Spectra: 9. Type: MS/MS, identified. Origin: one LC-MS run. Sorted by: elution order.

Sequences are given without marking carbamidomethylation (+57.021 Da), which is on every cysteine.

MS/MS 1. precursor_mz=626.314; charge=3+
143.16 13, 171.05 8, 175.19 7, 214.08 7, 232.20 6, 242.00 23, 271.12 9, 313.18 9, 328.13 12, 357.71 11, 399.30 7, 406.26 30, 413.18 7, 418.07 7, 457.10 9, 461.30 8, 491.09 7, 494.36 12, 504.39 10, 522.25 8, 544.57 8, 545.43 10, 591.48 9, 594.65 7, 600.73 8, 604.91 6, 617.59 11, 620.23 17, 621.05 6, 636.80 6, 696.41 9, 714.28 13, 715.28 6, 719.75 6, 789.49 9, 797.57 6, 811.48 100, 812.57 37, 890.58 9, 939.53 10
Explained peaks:
- y8++ or b9++, 494.36
- b4, 504.39
- b7, 789.49
- b8 or y7, 890.58
- b11++, 591.48
- y5, 696.41
- y1, 175.19
Best candidate: RSFIVADTPGHEQYTR (highly likely)
Modifications: none | Formula: C82H125N25O26

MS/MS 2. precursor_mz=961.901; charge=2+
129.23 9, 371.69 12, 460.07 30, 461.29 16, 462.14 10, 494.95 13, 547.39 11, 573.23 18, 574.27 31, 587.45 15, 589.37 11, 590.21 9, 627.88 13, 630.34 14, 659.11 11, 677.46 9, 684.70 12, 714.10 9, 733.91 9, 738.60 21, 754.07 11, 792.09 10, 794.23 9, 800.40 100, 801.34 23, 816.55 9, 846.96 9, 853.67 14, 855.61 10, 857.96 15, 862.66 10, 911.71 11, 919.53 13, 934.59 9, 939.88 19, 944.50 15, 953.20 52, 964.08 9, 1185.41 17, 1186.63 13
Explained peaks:
- y15++, 800.40
- precursor-H2O++, 953.20
- y7, 738.60
- y16++, 857.96
- y8, 853.67
- b14++, 754.07
Best candidate: (pyro)-QPDGTMGERDDGYTAGNR (highly likely)
Modifications: cyclisation to pyroglutamate on the N-terminus | Formula: C76H115N25O32S

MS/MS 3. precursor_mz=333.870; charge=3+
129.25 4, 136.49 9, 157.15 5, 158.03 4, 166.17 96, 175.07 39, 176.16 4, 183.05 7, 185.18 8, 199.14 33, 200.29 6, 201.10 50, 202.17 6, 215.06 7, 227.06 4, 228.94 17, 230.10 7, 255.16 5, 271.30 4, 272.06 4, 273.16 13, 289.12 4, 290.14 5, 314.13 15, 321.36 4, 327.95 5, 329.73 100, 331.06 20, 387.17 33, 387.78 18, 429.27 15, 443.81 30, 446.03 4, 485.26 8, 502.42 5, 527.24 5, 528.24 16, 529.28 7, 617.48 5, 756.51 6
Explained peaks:
- y5++, 329.73
- y2++, 166.17
- y1, 175.07
- a2, 199.14
- y6++, 387.17
- y7++, 443.81
- y2, 331.06
- y4-NH3, 528.24
- y3-NH3, 429.27
- a3 or y2-NH3, 314.13
- y4++, 273.16
- y4-NH3 isotope, 529.28
- b2, 227.06
Best candidate: LIDLVDRR (almost certain)
Modifications: none | Formula: C43H78N14O13

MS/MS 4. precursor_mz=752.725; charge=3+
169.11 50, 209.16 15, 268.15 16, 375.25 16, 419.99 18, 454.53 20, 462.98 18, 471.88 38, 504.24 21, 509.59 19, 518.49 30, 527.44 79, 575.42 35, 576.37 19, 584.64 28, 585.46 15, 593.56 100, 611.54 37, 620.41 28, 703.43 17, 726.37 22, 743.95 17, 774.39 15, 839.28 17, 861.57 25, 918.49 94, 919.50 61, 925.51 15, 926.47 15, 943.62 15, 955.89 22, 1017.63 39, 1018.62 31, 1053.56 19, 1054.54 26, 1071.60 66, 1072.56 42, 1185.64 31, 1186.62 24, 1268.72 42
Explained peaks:
- y12++, 593.56
- y9, 918.49
- b4, 527.44
- b9, 1071.60
- y9 isotope, 919.50
- b9 isotope, 1072.56
- y10, 1017.63
- b11-H2O++, 611.54
- y5, 575.42
- y10 isotope, 1018.62
- y12, 1185.64
- b11++, 620.41
- b9-NH3, 1054.54
- y8, 861.57
- y12 isotope, 1186.62
- b6-NH3, 726.37
- y4, 504.24
- y10++, 509.59
- b9-H2O, 1053.56
- y6, 703.43
- y3, 375.25
- b8-H2O, 925.51
- b8 or y18++, 943.62
- y7, 774.39
Best candidate: QIERTDLSQPAVGSAQAESIR (almost certain)
Modifications: none | Formula: C93H158N30O35

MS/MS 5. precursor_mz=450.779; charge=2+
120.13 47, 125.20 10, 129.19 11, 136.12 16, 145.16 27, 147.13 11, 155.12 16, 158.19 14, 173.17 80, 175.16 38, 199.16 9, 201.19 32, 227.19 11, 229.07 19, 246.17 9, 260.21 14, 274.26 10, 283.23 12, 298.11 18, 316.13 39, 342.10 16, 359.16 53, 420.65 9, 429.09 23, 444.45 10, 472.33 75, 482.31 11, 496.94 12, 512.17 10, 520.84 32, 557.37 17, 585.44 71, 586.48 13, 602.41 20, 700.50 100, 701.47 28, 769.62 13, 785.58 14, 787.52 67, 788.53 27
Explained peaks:
- y6, 700.50
- a2, 173.17
- y4, 472.33
- y5, 585.44
- y7, 787.52
- y3, 359.16
- b3, 316.13
- y1, 175.16
- b2, 201.19
- y6 isotope, 701.47
- y7 isotope, 788.53
- b3-H2O, 298.11
- y5 isotope, 586.48
- y2, 246.17
Best candidate: LSDLLLAR (almost certain)
Modifications: none | Formula: C40H73N11O12

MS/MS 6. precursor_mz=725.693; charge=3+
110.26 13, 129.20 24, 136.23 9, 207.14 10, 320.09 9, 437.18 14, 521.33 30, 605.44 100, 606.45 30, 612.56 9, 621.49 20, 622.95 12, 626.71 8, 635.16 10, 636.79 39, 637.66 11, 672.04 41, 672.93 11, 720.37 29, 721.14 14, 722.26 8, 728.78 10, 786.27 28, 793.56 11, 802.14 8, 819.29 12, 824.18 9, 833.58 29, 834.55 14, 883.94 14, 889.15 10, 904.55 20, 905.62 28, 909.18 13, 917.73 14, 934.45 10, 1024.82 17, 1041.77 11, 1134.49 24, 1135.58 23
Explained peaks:
- y5, 605.44
- b13++, 672.04
- b12++, 636.79
- y9++, 521.33
- y5 isotope, 606.45
- y7, 833.58
- y6 or b7, 720.37
- b15++, 786.27
- b11, 1134.49
- y11++, 621.49
- y8, 904.55
- b17++, 883.94
- y16++, 917.73
- immonium H, 110.26
- b8, 819.29
- y9, 1041.77
- b9, 934.45
- y13++ or b14++, 728.78
- immonium Y, 136.23
- y14++, 802.14
Best candidate: KGGVCAFVDAEHALDPVYAR (almost certain)
Modifications: only the fixed ones | Formula: C96H147N27O29S

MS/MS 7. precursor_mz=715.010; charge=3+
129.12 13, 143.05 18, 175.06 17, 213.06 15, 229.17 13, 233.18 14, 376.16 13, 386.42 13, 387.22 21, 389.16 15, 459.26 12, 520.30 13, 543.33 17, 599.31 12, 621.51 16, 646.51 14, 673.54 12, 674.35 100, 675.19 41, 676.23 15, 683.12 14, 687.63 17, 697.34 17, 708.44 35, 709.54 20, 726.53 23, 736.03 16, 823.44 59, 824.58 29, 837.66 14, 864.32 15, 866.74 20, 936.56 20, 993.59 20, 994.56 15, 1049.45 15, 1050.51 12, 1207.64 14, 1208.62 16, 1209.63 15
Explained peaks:
- b6, 674.35
- y7, 823.44
- b6 isotope, 675.19
- y6, 708.44
- y7 isotope, 824.58
- y13-H2O++, 726.53
- y6 isotope, 709.54
- y9, 993.59
- y8, 936.56
- b5, 543.33
- y1, 175.06
- y5, 621.51
- y3, 389.16
- b9, 1049.45
- y9 isotope, 994.56
- b11, 1207.64
- b7++, 386.42
- y4, 520.30
- b9 isotope, 1050.51
Best candidate: TRADVMPYDTGIDSTMLTR (almost certain)
Modifications: none | Formula: C89H147N25O32S2

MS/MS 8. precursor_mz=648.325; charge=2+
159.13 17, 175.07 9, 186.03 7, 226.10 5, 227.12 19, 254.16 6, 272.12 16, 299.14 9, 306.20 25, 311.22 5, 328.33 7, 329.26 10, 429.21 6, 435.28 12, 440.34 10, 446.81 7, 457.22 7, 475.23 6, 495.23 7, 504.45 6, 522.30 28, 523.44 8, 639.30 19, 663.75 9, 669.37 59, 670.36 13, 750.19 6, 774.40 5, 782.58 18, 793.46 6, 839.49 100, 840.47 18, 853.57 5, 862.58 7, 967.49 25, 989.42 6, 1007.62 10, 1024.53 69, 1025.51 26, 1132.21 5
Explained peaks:
- y7, 839.49
- y9, 1024.53
- y5, 669.37
- y4, 522.30
- y9 isotope, 1025.51
- y2, 306.20
- y8, 967.49
- precursor-H2O++, 639.30
- y7 isotope, 840.47
- y6, 782.58
- b2, 159.13
- b3, 272.12
- y5 isotope, 670.36
- y3, 435.28
- b4, 329.26
- b5-NH3, 440.34
- y1, 175.07
- y4 isotope, 523.44
- b5, 457.22
- y8-H2O++, 475.23
- a5, 429.21
- b3-H2O, 254.16
- b4-H2O, 311.22
- b8, 774.40
Best candidate: TGLGQGLFSEMR (almost certain)
Modifications: none | Formula: C55H90N16O18S

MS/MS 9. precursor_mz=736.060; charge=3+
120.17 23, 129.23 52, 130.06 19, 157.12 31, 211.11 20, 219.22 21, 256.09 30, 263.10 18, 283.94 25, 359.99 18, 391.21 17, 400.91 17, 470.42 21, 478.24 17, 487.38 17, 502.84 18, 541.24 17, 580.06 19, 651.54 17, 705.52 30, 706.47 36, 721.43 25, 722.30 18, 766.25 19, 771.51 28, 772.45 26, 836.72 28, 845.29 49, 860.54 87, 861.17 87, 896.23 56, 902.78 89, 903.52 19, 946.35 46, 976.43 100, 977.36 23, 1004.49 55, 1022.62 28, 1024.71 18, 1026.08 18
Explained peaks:
- y18++, 976.43
- y17++, 902.78
- y9, 1004.49
- a2 or y1-H2O, 129.23
- y16++, 845.29
- b2, 157.12
- b3, 256.09
- immonium F, 120.17
- y14++, 766.25
- y9++, 502.84
- y4-NH3, 487.38
- y3, 391.21
Best candidate: GVVFDTGGLDIKPASNMLLMK (highly likely)
Modifications: none | Formula: C98H164N24O29S2

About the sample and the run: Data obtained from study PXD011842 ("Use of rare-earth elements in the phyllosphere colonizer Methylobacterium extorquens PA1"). The sample derives from Methylorubrum extorquens PA1. Recorded for this sample: strain: PA1; material: bacterial cells. Proteins were subjected to digestion with trypsin. The spectra come from Orbitrap Fusion, and fragmentation was by HCD. Fragment masses are of low resolution, good to about 0.5 m/z.